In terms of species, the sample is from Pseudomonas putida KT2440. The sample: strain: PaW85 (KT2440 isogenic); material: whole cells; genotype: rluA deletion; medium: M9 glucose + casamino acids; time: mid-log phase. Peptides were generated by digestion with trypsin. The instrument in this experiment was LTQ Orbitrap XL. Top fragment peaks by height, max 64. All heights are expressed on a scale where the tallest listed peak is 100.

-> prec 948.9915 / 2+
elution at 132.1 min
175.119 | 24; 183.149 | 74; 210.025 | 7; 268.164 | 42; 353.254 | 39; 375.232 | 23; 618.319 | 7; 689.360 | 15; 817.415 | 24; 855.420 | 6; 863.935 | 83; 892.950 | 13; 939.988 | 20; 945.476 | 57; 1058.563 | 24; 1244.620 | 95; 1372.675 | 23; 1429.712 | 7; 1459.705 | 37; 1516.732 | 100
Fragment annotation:
175.119 → y1 +R
375.232 → y3 +SI
618.319 → y5 +QD
689.360 → y6 +A
817.415 → y7 +Q
945.476 → y8 +Q
1058.563 → y9 +I
1244.620 → y11 +GE
1372.675 → y12 +Q
1459.705 → y13 +S
1516.732 → y14 +G
863.935 → y16^2+ +PI
268.164 → b3 +LGP
855.420 → y16-NH3^2+
939.988 → prec-H2O^2+
ID: LGPIGSQGEIQQAQDSIR
Confidence: high, 99%
Theoretical neutral mass: 1895.9701 Da; Error: -0.9 ppm; Share of listed intensity explained: 81%; Species: Pseudomonas putida